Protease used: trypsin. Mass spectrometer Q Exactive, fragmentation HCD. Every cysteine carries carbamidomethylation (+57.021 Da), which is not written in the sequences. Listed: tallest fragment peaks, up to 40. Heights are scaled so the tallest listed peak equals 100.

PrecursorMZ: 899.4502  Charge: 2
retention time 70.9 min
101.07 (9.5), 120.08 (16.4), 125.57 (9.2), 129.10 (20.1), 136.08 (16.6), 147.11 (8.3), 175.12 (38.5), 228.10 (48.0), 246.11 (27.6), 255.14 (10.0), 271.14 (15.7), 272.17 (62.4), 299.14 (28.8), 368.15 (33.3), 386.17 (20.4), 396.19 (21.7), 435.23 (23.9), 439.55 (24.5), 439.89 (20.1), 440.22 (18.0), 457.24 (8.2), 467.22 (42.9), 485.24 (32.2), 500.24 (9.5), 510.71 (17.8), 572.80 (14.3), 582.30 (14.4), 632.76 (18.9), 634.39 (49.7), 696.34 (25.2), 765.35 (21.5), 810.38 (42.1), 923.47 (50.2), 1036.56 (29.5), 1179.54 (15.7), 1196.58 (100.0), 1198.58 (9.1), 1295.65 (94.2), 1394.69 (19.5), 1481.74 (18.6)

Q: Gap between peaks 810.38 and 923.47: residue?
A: Measured gap 113.09 versus residue mass 113.08: a match to leucine or isoleucine (L/I).

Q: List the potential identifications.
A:
1. SGTASVVCLLNNFYPR: 99%

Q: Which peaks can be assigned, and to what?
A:
m/z 175.12: y1
m/z 272.17: y2
m/z 435.23: y3
m/z 582.30: y4
m/z 696.34: y5
m/z 810.38: y6
m/z 923.47: y7
m/z 1036.56: y8
m/z 1196.58: y9
m/z 1295.65: y10
m/z 1481.74: y12
m/z 246.11: b3
m/z 255.14: y2-NH3
m/z 228.10: b3-H2O
m/z 299.14: b4-H2O
m/z 386.17: b5-H2O
m/z 485.24: b6-H2O
m/z 1198.58: b12-H2O
m/z 120.08: immonium F
m/z 136.08: immonium Y

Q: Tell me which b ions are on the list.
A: b3.